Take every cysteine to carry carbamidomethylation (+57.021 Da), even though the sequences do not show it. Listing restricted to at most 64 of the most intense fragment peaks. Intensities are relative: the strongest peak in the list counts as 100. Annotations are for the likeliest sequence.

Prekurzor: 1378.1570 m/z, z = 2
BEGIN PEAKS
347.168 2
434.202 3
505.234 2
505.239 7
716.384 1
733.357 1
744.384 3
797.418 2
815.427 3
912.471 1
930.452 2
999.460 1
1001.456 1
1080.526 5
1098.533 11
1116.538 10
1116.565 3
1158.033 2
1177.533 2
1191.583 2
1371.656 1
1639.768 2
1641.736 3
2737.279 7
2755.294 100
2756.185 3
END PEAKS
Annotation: 2755.294 [p] | 1098.533 [b11-H2O] | 1116.538 [b11] | 434.202 [y4] | 815.427 [b8] | 744.384 [b7] | 930.452 [b9] | 797.418 [b8-H2O] | 505.234 [y5] | 1177.533 [y11] | 1639.768 [y15] | 347.168 [y3] | 716.384 [a7] | 733.357 [y7] | 999.460 [b10-H2O]
Candidate: VETLATEADSVPFAFTDDLDIASDGR [0.90]
PTMs: none
Formula: C119H183N29O46
Precursor mass error: +4.4 ppm
Measured neutral mass: 2754.299 Da
Order taken from the database: V1-E7, S10-V11, P12-F15, T16-L19, D20-I21, D24-R26

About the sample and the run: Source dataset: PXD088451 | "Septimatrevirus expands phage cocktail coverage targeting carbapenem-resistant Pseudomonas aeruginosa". Protease for the digest: trypsin. What were the spectra measured on? timsTOF HT.